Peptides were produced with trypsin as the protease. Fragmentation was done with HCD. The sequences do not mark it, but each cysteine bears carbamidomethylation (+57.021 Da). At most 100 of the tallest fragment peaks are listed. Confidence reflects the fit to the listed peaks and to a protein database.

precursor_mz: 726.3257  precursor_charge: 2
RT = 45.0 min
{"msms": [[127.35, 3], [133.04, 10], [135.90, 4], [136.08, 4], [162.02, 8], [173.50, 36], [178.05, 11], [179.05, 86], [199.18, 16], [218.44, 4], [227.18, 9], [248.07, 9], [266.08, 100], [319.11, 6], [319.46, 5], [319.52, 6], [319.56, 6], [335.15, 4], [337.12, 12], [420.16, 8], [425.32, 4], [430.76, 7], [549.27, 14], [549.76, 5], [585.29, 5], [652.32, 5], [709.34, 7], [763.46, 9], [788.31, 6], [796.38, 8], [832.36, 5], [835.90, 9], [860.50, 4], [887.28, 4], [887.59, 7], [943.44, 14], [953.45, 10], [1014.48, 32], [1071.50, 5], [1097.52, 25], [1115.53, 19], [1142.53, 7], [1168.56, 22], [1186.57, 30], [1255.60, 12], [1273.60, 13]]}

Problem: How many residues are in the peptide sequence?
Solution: The peptide has 13 residues.

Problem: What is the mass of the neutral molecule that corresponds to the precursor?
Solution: In daltons, 1450.637, from (m/z − 1.00728) × 2.

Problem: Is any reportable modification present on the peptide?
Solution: Modifications to report: none.

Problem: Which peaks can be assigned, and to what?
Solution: y1 at 179.05, y2 at 266.08, y3 at 337.12, b2 at 227.18, b5 at 652.32, b6 at 709.34, b7 at 796.38, b8 at 943.44, b9 at 1014.48, b10 at 1115.53, b11 at 1186.57, b12 at 1273.60, y2-H2O at 248.07, y3-H2O at 319.11, y4-H2O at 420.16, b10-H2O at 1097.52, b10-H2O++ at 549.27, b10-NH3++ at 549.76, b11-H2O at 1168.56, b12-H2O at 1255.60, a2 at 199.18, immonium C(cam) at 133.04

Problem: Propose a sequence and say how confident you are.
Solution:
1. IIQCHGSFATASC [firm, 99%]

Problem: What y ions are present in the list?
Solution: y1, y2 and y3.